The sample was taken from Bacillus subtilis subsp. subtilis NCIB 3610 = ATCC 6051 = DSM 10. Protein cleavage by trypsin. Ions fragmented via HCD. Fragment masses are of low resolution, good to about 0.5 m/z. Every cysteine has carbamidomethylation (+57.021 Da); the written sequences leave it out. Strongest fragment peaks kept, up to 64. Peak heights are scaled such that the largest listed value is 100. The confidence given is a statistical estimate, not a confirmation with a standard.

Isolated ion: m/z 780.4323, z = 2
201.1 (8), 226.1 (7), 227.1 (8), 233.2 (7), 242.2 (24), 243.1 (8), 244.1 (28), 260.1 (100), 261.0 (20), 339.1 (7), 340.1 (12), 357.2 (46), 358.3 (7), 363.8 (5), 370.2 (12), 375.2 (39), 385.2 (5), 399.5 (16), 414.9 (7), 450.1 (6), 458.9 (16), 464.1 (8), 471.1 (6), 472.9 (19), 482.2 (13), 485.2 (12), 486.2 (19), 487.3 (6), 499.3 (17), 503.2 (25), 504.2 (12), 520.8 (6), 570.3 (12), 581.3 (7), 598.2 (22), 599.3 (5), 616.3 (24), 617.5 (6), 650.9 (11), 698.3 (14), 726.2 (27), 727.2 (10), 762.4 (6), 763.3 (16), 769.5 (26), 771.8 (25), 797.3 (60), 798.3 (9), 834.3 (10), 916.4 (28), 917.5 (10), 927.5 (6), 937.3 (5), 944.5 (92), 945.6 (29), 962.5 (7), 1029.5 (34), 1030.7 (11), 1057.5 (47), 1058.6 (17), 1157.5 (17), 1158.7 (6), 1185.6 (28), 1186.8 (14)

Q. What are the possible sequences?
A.
* VNREVQAFLQDLK [99%]

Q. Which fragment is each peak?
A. y2-H2O at 242.2; y2 at 260.1; y3-H2O at 357.2; y3-H2O M+1 at 358.3; b3 at 370.2; y3 at 375.2; a4 at 471.1; b8²⁺ or y8-H2O²⁺ at 472.9; b4-NH3 or y8²⁺ at 482.2; y4-H2O at 485.2; y4-NH3 at 486.2; y4-NH3 M+1 at 487.3; b4 at 499.3; y4 at 503.2; a5 at 570.3; b5-NH3 at 581.3; b5 at 598.2; y5 at 616.3; b11²⁺ at 650.9; a6 or b12-H2O²⁺ at 698.3; b6 at 726.2; b6 M+1 at 727.2; y6 at 763.3; b7 at 797.3; b7 M+1 at 798.3; y7 at 834.3; a8 at 916.4; b8-NH3 at 927.5; b8 at 944.5; b8 M+1 at 945.6; y8 at 962.5; a9 at 1029.5; b9 at 1057.5; b9 M+1 at 1058.6; b10 at 1185.6; b10 M+1 at 1186.8

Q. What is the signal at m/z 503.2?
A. Ion: y4. m/z: 503.2. Corresponds to the last 4 residues (QDLK), charge 1+.